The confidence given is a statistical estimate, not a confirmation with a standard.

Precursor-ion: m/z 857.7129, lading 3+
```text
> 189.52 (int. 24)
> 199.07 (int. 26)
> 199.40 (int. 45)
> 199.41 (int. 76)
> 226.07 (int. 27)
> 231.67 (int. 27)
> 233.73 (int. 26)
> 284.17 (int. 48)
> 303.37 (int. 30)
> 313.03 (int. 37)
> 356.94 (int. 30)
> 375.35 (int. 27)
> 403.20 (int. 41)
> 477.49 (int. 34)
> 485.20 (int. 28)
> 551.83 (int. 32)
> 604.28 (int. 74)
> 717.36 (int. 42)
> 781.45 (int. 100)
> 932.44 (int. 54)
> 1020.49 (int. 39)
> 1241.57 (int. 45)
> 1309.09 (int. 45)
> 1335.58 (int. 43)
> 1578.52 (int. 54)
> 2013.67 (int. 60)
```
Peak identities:
m/z 403.20: y3
m/z 485.20: b6-18
m/z 604.28: y5
m/z 717.36: y6
m/z 932.44: y8
m/z 1335.58: y12
Best match: GGSETAADKYQQNDSSSQINSNNR
P(correct): 60%

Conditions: Material from Schistosoma mansoni was analysed. The sample: material: esophageal fragment of adult worm; time: adult, 45 days after mouse infection. Proteins were proteolysed with trypsin. These spectra were measured on Q Exactive HF.